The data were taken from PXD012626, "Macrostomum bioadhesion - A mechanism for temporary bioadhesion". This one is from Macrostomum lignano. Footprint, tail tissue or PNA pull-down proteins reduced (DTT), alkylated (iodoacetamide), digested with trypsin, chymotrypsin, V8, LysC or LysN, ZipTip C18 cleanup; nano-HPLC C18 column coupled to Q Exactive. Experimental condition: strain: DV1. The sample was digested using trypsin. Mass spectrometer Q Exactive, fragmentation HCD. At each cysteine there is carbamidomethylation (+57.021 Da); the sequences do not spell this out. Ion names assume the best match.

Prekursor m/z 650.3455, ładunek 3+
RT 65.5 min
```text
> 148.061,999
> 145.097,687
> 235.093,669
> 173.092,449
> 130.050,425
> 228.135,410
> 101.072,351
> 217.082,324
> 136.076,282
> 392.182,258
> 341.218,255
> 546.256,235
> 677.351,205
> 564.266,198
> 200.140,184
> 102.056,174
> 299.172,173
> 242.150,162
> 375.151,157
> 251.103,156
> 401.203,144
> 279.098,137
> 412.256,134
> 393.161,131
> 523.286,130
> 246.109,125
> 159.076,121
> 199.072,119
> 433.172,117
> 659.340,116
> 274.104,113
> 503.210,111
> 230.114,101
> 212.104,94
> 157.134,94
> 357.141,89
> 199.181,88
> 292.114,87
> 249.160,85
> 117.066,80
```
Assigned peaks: y1 +E = 148.061, y2 +S = 235.093, y3 +G = 292.114, y4 +T = 393.161, b2 +TA = 173.092, b4 +ID = 401.203, b5 +Y = 564.266, b6 +L = 677.351, y1-H2O = 130.050, y2-H2O = 217.082, y3-H2O = 274.104, y4-H2O = 375.151, y5-H2O = 503.210, b5-H2O = 546.256, b6-H2O = 659.340, a2 = 145.097, TG internal = 159.076, VQ-CO internal = 200.140, QT-H2O internal = 212.104, VQ internal = 228.135, QT internal = 230.114, LQ internal = 242.150, TGS internal = 246.109, DY-CO internal = 251.103, DY internal = 279.098, VQA internal = 299.172, LVQ internal = 341.218, IDY internal = 392.182, LVQA internal = 412.256, imm Q = 101.072, imm E = 102.056, imm Y = 136.076
Best match: TAIDYLVQALNLLQTGSE
Confidence: high, 90%
Mods: none
Mass error: -0.3 ppm
Intensity explained: 91%
Bonds covered: 8 of 17
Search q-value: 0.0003
Order not shown by the fragments: T1-A2, I3-D4, V7-Q14